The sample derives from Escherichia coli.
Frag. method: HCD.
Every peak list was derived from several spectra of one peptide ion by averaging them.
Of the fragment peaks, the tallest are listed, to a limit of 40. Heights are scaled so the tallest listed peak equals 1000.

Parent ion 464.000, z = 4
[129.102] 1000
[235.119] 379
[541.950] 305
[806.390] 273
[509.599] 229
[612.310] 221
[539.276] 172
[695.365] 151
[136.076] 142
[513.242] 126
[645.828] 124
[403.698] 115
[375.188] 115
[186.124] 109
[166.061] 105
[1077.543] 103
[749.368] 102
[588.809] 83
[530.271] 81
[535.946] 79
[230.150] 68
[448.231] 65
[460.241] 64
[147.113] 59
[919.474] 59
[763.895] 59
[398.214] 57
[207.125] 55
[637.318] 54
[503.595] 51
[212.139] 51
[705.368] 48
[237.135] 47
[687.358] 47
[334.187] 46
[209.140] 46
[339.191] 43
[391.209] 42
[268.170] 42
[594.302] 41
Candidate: TKPHVNVGTIGHVDH[Carbamidomethyl]GK, probability 0.98
Chemical formula: C80H129N27O24; Calculated monoisotopic mass: 1851.9704 Da; Share of listed intensity explained: 89%; Residues whose order the peaks leave open: T1-K2, G8-T9, H15-G16
What each peak is:
* 129.102 = y1-H2O
* 235.119 = int. PH
* 541.950 = y15^3
* 806.390 = y7
* 509.599 = y14^3
* 612.310 = y5
* 539.276 = y10^2
* 695.365 = y13^2
* 513.242 = y4
* 645.828 = y12^2
* 403.698 = y7^2
* 375.188 = y6^2
* 186.124 = y2-H2O
* 1077.543 = y10
* 749.368 = y6
* 588.809 = y11^2
* 530.271 = y10-H2O^2
* 230.150 = b2
* 448.231 = int. PHVN
* 460.241 = y8^2
* 147.113 = y1
* 919.474 = y8
* 763.895 = y14^2
* 398.214 = y3
* 207.125 = int. PH-CO
* 637.318 = y12-NH3^2
* 212.139 = b2-H2O
* 237.135 = int. HV
* 334.187 = int. PHV
* 209.140 = int. HV-CO
* 339.191 = b6^2
* 594.302 = y5-H2O